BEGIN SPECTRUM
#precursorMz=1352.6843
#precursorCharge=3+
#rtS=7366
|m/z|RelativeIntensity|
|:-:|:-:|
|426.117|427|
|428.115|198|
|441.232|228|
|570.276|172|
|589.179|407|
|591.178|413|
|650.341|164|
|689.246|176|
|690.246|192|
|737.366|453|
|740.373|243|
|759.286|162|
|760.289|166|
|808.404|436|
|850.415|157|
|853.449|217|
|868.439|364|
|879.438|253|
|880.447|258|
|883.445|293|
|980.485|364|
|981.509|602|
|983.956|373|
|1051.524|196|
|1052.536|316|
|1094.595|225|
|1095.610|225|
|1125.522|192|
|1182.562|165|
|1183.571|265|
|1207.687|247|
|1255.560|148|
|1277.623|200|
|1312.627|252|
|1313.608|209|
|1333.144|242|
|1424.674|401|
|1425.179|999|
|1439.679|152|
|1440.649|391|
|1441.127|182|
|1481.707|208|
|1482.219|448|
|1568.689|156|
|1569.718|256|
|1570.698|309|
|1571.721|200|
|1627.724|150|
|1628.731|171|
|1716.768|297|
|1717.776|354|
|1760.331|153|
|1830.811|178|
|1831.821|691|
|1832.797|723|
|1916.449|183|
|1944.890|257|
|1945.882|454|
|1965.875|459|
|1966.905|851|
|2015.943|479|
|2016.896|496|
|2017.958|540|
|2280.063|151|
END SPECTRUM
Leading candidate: IIPTLEEGLQLPSPTATSQLPLESDAVEC[Carbamidomethyl]LN[Deamidated]YQHYK
Assignment confidence: long shot, 20%
Not ruled out: IIPTLEEGLQLPSPTATSQLPLESDAVEC[Carbamidomethyl]LNYQ[Deamidated]HYK [long shot, 10%]
Too few site-determining ions to place the modification firmly.
Precursor neutral mass: 4055.031 Da
Peak annotations for the leading candidate:
  983.956 y16^2+
  1094.595 b10
  1207.687 b11
  1255.560 y9
  1333.144 y23^2+
  1425.179 y25^2+
  1481.707 y26^2+
  1482.219 y26^2+ 13C
  1627.724 y13
  1628.731 y13 13C
  1966.905 y16

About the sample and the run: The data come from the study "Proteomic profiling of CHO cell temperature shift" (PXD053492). Species: Cricetulus griseus. Experimental condition: strain: CHO-K1 (monoclonal antibody producing); material: cells; medium: SFM-II; treatment: temperature shift to 31 °C. Proteolytic enzyme: trypsin. Run on Orbitrap Eclipse, fragmented with HCD.